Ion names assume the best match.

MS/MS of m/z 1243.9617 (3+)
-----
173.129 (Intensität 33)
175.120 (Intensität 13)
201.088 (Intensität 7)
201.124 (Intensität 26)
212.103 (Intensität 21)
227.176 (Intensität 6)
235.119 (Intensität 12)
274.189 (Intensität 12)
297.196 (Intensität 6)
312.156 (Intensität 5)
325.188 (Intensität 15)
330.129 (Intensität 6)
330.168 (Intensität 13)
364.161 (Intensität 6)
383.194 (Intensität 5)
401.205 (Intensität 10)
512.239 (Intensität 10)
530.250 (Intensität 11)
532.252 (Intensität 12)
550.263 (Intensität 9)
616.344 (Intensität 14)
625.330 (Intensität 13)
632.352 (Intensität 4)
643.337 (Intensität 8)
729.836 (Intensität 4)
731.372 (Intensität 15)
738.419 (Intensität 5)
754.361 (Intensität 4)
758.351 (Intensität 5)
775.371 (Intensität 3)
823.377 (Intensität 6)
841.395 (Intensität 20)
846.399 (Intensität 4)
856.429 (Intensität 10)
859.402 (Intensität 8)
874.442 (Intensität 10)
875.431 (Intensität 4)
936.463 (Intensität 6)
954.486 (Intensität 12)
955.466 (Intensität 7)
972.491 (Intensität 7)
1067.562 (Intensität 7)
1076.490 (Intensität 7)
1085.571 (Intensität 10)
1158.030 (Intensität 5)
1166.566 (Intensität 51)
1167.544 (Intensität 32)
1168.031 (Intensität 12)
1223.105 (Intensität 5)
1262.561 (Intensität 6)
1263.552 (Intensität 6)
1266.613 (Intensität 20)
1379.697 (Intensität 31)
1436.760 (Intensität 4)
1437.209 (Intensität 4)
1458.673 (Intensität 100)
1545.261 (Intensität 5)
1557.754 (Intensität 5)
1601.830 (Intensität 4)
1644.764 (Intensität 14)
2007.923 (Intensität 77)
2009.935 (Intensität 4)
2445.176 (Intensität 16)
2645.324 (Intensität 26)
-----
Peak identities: 175.120 -> y1 +R | 274.189 -> y2 +V | 616.344 -> y5 +NVE | 731.372 -> y6 +D | 846.399 -> y7 +D | 1076.490 -> y9 +TE | 1262.561 -> y11 +GE | 1458.673 -> y13 +PV | 729.836 -> y13++ | 1557.754 -> y14 +V | 1644.764 -> y15 +S | 2007.923 -> y18 +PHE | 1166.566 -> y21++ +PNI | 2445.176 -> y22 +I | 1223.105 -> y22++ | 1266.613 -> y23++ +S | 2645.324 -> y24 +L | 1379.697 -> y25++ +L | 201.124 -> b2 +TV | 330.168 -> b3 +E | 401.205 -> b4 +A | 530.250 -> b5 +E | 643.337 -> b6 +L | 758.351 -> b7 +D | 859.402 -> b8 +T | 972.491 -> b9 +I | 1085.571 -> b10 +L | 1158.030 -> y21-NH3++ | 312.156 -> b3-H2O | 383.194 -> b4-H2O | 512.239 -> b5-H2O | 625.330 -> b6-H2O | 841.395 -> b8-H2O | 954.486 -> b9-H2O | 1067.562 -> b10-H2O | 173.129 -> a2 | 201.088 -> int(EA) | 212.103 -> int(PN) | 227.176 -> int(IL) | 235.119 -> int(PH) | 325.188 -> int(IPN) | 330.129 -> int(EAE) | 364.161 -> int(PHE) | 550.263 -> int(PHESV)
Match: TVEAELDTILLSIPNIPHESVPVGETEDDNVEVR
Est. probability: 0.99
Molecular formula: C161H261N41O60
Monoisotopic mass: 3728.8632 Da
Precursor error: +0.0 ppm
Intensity explained: 83%
Cleavages seen: 23 of 33
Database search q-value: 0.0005
Species: Bacillus subtilis
Neutral mass: 3728.863 Da
Residues whose order the peaks leave open: T1-V2, P14-I16, P17-E19, P22-V23, G24-E25, T26-E27, N30-E32

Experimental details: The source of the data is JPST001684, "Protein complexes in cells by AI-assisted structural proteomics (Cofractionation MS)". The sample analysed here came from Bacillus subtilis subsp. subtilis str. 168. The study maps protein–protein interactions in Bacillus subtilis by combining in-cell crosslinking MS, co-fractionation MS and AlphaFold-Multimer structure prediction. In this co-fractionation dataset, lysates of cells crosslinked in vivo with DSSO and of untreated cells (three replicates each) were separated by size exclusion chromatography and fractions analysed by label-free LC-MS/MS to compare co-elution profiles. Sample conditions: strain: 168. The protein sample was treated with trypsin for digestion. For these measurements the instrument was Q Exactive.